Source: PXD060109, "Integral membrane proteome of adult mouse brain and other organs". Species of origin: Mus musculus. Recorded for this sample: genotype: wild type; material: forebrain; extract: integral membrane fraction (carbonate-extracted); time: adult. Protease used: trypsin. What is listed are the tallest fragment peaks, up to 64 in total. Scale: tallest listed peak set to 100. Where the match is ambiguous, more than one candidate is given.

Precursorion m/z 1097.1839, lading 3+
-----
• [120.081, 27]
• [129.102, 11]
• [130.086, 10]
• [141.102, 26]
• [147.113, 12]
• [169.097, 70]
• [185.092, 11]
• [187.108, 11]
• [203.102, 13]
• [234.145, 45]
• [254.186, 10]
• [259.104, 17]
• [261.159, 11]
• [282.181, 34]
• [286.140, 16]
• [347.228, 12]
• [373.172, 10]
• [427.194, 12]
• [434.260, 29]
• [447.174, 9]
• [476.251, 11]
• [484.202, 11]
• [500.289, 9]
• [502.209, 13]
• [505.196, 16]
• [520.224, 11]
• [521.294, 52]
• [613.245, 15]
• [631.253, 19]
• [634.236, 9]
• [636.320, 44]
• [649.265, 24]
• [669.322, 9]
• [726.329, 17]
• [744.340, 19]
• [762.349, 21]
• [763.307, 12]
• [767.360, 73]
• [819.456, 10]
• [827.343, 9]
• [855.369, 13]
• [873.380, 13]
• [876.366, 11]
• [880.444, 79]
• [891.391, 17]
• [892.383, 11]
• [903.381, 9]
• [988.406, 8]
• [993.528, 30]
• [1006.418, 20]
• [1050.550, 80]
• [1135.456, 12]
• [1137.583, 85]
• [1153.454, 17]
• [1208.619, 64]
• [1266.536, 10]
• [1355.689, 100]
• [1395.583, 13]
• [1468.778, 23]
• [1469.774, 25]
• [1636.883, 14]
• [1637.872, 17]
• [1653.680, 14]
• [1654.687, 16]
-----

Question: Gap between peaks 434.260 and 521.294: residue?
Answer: Observed difference: 87.034. Matching residue: serine (S). Residue mass: 87.032.

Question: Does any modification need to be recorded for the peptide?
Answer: Yes, list oxidation on M10.

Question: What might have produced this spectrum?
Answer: TTTSEELEDM(+15.99)LESGNPAIFASGIIMDSSISK
Est. probability: 99%

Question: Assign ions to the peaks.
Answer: 1355.689 is y13 | 1137.583 is y11 | 1050.550 is y10 | 880.444 is y8 | 767.360 is y7 | 169.097 is internal PA | 1208.619 is y12 | 521.294 is y5 | 234.145 is y2 | 636.320 is y6 | 282.181 is internal PAI | 993.528 is y9 | 434.260 is y4 | 120.081 is immonium F | 141.102 is internal PA-CO | 1469.774 is y14 isotope | 649.265 is b6 | 1468.778 is y14 | 762.349 is b7 | 1006.418 is b9 | 631.253 is b6-H2O | 744.340 is b7-H2O | 1153.454 is b10 | 891.391 is b8 | 259.104 is internal SGN | 1654.687 is b15 isotope | 286.140 is b3-H2O | 505.196 is internal LEDM(+15.99) | 1653.680 is b15 | 873.380 is b8-H2O | 1395.583 is b12 | 502.209 is b5-H2O | 203.102 is b2 | 347.228 is y3 | 147.113 is y1 | 520.224 is b5 | 185.092 is b2-H2O | 129.102 is y1-H2O | 261.159 is internal IF | 1266.536 is b11 | 373.172 is b4-H2O | 130.086 is y1-NH3 | 500.289 is internal PAIFA | 447.174 is internal TSEE | 988.406 is b9-H2O